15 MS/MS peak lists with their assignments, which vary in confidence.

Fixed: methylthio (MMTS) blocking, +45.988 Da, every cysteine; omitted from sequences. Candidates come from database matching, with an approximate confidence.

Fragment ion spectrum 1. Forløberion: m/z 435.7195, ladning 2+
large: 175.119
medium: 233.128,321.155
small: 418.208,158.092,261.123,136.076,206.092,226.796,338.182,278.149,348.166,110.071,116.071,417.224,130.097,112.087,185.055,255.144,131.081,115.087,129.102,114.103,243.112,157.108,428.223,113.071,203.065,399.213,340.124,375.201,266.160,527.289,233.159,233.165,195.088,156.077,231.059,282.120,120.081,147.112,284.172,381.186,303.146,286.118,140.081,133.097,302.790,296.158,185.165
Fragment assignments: no assignments
Proposed peptide: unassigned

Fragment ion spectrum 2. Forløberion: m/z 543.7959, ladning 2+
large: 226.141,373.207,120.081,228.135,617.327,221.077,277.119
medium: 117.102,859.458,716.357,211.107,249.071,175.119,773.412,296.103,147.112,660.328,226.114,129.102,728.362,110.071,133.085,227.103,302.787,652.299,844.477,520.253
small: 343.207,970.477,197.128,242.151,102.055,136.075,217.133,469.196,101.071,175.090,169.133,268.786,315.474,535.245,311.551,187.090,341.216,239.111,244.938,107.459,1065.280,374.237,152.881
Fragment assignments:
* 147.11 = y1
* 373.21 = y3
* 617.33 = y5
* 859.46 = y7
* 228.14 = b2
* 341.22 = b3
* 129.10 = y1-H2O
* 728.36 = y6-H2O
* 970.48 = y8-NH3
* 211.11 = b2-NH3
* 101.07 = imm(Q)
* 102.06 = imm(E)
* 120.08 = imm(F)
Proposed peptide: VQLEPFPEK
Assignment confidence: medium, 80%
Lower-ranked matches: anything else (very low, 20%)

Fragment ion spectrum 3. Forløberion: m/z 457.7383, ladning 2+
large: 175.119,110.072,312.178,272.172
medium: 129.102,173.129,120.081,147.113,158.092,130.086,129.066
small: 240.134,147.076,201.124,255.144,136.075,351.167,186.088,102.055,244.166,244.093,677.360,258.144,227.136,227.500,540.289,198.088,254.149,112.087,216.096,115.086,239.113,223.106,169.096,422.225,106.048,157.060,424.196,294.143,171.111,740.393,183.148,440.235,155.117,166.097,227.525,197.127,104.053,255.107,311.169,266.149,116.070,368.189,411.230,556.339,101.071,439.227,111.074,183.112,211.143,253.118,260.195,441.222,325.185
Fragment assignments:
* 175.12 = y1
* 312.18 = y2
* 540.29 = y4
* 740.39 = y6
* 158.09 = y1-NH3
* 157.06 = b2-H2O
* 244.09 = b3-H2O
* 147.08 = a2
* 110.07 = imm(H)
* 112.09 = imm(R-NH3)
* 111.07 = imm(H)+i
Proposed peptide: SSSILDHR
Assignment confidence: low, 60%
Lower-ranked matches: anything else (low, 40%)

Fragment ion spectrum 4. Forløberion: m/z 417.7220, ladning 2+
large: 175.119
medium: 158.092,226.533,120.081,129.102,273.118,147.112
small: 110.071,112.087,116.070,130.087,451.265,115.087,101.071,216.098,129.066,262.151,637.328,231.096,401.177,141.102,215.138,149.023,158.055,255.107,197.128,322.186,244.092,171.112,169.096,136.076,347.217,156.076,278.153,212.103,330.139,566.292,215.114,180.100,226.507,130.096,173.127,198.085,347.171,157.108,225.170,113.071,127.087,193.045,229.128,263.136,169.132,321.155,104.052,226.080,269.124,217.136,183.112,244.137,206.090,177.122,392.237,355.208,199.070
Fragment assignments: no assignments
Proposed peptide: none found

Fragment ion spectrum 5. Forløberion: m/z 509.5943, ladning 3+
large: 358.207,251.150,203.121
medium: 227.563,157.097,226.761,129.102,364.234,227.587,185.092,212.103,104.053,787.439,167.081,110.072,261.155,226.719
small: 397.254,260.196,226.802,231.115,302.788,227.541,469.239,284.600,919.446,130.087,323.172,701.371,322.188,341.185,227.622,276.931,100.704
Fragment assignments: no assignments
Proposed peptide: unknown

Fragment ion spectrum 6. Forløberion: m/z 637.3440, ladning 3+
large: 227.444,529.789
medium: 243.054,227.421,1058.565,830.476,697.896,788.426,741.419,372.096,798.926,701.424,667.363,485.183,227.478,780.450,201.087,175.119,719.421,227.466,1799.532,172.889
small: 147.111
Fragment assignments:
* 175.12 = y1
* 667.36 = y5
* 780.45 = y6
* 697.90 = y12(2+)
* 741.42 = y13(2+)
* 798.93 = y14(2+)
* 201.09 = b2
Proposed peptide: EAIDSPVSFLALHNQIR
Assignment confidence: fairly high, 90%

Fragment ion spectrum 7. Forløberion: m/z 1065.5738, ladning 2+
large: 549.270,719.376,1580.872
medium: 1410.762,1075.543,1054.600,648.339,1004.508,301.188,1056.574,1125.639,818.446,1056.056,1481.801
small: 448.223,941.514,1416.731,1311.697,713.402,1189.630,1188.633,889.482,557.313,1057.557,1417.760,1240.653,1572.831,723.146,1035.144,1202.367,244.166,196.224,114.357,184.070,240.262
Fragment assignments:
* 713.40 = b7
* 1417.76 = b13
* 1056.57 = precursor-H2O(2+)
Proposed peptide: M[+15.9949]VVPKAAIYQTQAFYAKGK
Assignment confidence: low, 40%
Lower-ranked matches: anything else (low, 60%)

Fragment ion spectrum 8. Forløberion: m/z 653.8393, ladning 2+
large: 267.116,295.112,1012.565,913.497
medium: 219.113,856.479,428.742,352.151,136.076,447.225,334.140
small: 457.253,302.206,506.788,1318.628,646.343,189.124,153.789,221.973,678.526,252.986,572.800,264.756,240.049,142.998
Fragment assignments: no assignments
Proposed peptide: unassigned

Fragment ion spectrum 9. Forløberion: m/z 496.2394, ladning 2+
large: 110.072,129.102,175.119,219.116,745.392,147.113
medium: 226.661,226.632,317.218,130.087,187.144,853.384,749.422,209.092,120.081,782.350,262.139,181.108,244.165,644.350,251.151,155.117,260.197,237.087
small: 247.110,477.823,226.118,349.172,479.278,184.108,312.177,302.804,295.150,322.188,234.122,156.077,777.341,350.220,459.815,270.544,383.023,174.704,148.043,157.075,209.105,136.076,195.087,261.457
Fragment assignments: no assignments
Proposed peptide: no peptide assigned

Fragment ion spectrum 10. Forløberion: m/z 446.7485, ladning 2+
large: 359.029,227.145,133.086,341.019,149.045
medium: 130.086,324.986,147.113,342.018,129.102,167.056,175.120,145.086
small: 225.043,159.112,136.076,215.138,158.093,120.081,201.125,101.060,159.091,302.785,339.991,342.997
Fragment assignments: no assignments
Proposed peptide: not identified

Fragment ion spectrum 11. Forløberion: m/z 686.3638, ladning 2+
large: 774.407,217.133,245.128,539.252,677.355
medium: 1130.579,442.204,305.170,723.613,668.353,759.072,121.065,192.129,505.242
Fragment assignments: no assignments
Proposed peptide: unidentified

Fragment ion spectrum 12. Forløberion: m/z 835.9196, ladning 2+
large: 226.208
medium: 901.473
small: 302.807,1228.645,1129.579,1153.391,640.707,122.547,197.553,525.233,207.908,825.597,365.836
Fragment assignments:
* 901.47 = y8
* 1129.58 = y10
* 1228.65 = y11
* 525.23 = b6-NH3
Proposed peptide: NGDGVVDIGELQEGLR
Assignment confidence: low, 60%
Lower-ranked matches: anything else (low, 40%)

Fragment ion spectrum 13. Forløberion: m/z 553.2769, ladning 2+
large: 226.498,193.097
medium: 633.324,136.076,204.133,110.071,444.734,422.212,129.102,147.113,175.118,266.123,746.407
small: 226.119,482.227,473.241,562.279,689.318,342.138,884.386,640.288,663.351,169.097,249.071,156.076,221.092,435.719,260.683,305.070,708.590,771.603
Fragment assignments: no assignments
Proposed peptide: none found

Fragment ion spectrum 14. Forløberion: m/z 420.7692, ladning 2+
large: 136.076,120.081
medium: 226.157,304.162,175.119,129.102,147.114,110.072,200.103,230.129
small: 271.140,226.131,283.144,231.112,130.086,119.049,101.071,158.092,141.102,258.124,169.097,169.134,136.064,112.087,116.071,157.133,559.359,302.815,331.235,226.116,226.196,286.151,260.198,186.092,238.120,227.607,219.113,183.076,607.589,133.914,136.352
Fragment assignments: no assignments
Proposed peptide: unassigned

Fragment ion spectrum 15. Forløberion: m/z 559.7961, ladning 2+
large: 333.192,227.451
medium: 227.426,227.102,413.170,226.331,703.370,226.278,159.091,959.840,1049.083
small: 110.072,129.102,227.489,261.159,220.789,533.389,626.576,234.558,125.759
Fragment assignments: no assignments
Proposed peptide: no reliable match

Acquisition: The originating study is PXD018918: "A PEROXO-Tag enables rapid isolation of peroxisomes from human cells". The biological material was derived from Homo sapiens. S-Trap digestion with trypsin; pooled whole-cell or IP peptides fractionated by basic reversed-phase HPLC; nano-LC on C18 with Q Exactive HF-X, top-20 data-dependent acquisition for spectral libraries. Enzymatic digestion was performed using trypsin. Which instrument? Q Exactive HF-X.